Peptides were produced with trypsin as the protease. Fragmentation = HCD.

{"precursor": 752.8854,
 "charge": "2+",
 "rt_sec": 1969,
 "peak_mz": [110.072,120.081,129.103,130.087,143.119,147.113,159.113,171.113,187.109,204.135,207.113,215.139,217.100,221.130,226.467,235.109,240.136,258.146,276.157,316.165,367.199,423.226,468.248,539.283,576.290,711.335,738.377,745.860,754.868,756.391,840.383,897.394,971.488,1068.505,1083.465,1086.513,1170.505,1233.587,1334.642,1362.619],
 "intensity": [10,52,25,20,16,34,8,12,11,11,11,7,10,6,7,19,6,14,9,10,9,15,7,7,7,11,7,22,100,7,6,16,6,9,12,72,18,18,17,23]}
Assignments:
H immonium: 110.07
F immonium: 120.08
y1-H2O+: 129.10
y1-NH3+: 130.09
a2+: 143.12
y1+: 147.11
b2+: 171.11
internal SGL-H2O: 240.14
internal SGL: 258.15
y11+: 1233.59
y12+: 1334.64
Possible identities:
1. AVTFSDLHTESGLK (60%)
Observed mass: 1503.756 Da
Likely interfering peptide: FSVSGEGEGDATYGK/2 at m/z 752.33, with y2+ 204.14, b2+ 235.11, y3+ 367.20, y4+ 468.25, y5+ 539.28, y7+ 711.34, y9+ 897.39, y11+ 1083.47